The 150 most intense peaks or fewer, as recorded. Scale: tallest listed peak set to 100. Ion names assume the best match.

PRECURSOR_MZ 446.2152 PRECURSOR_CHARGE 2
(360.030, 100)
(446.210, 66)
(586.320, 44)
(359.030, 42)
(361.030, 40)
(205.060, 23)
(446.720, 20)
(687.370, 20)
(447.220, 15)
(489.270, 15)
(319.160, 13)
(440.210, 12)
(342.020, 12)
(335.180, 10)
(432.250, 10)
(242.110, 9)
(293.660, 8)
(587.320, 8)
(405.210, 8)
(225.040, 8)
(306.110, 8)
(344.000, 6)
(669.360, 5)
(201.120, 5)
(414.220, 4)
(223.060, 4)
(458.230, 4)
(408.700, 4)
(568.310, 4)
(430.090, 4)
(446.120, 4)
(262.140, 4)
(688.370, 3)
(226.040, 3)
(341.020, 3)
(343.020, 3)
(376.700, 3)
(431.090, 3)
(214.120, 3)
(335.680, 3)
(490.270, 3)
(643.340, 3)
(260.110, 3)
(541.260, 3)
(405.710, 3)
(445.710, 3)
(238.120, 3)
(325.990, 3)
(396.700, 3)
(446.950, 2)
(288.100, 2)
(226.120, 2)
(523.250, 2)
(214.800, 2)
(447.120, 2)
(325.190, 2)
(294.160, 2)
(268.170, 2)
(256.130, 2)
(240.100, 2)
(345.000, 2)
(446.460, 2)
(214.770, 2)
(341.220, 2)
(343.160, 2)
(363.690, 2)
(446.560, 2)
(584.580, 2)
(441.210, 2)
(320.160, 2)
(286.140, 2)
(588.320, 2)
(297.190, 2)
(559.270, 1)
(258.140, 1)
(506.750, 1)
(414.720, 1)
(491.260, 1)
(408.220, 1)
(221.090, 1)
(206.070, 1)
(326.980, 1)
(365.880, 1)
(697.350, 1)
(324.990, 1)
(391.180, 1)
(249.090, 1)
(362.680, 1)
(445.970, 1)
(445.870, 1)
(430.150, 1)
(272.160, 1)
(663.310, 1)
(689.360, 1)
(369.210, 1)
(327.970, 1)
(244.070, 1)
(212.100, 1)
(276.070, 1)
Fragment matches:
m/z 238.12: TPG-H2O internal
m/z 256.13: TPG internal
m/z 262.14: y2
m/z 286.14: LGD internal
m/z 288.10: b3-H2O
m/z 293.66: y6(2+)
m/z 294.16: y6(2+) iso1
m/z 306.11: b3
m/z 319.16: y3
m/z 320.16: y3 iso1
m/z 325.19: PGLG internal
m/z 335.18: y7-H2O(2+)
m/z 335.68: y7-H2O(2+) iso1
m/z 343.16: GLGD internal
m/z 408.70: y8-H2O(2+)
m/z 414.22: precursor-CH4SO(2+)
m/z 414.72: precursor-CH4SO(2+) iso1
m/z 432.25: y4
m/z 489.27: y5
m/z 490.27: y5 iso1
m/z 568.31: y6-H2O
m/z 586.32: y6
m/z 587.32: y6 iso1
m/z 588.32: y6 iso2
m/z 669.36: y7-H2O
m/z 687.37: y7
m/z 688.37: y7 iso1
Rank 1: GM[Oxidation]TPGLGDK [99%]
Modifications: oxidation on M2 | Chemical formula: C36H62N10O14S | Calculated monoisotopic mass: 890.4168 Da | Mass error: -1.0 ppm | Taxon: Rattus norvegicus | Observed mass: 890.416 Da | Specificity: one end was not made by the enzyme | Order not shown by the fragments: G1-M2, D8-K9

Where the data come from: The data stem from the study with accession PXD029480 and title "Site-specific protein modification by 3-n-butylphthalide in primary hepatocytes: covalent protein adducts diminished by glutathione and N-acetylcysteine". The sample was prepared from Rattus norvegicus. Peptides were generated by digestion with trypsin. MS/MS acquired on Q Exactive HF-X.